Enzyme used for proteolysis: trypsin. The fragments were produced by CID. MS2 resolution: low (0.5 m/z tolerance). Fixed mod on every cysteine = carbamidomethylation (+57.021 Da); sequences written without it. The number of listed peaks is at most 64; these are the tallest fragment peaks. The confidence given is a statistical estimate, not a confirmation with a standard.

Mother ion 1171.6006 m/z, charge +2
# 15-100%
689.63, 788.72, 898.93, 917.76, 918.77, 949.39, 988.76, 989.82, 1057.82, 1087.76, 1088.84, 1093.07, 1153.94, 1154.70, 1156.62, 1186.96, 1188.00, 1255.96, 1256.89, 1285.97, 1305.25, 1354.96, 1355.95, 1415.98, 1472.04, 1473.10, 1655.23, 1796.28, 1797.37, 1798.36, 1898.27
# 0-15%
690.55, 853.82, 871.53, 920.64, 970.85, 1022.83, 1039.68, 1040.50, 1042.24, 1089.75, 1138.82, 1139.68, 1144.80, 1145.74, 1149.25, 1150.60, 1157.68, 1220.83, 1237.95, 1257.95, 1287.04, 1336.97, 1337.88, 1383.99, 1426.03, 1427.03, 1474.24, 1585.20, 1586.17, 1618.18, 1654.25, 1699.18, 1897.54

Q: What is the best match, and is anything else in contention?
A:
1) ASTGETPNLGEVVVAEVGWDALK - 99%

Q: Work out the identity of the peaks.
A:
- 689.63: y6
- 788.72: y7
- 917.76: y8
- 988.76: y9
- 1087.76: y10
- 1186.96: y11
- 1285.97: y12
- 1472.04: y14
- 1585.20: y15
- 1699.18: y16
- 1796.28: y17
- 898.93: y17²⁺
- 949.39: y18²⁺
- 1042.24: y20²⁺
- 871.53: b9
- 1057.82: b11
- 1255.96: b13
- 1354.96: b14
- 1426.03: b15
- 1039.68: b11-H2O
- 1138.82: b12-H2O
- 1139.68: b12-NH3
- 1237.95: b13-H2O
- 1336.97: b14-H2O
- 1337.88: b14-NH3
- 690.55: y6 iso1
- 918.77: y8 iso1
- 989.82: y9 iso1
- 1088.84: y10 iso1
- 1188.00: y11 iso1
- 1256.89: b13 iso1
- 1287.04: y12 iso1
- 1355.95: b14 iso1
- 1427.03: b15 iso1
- 1473.10: y14 iso1
- 1586.17: y15 iso1

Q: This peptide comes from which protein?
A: Tenascin (TNC, P24821), residues 1160 to 1182.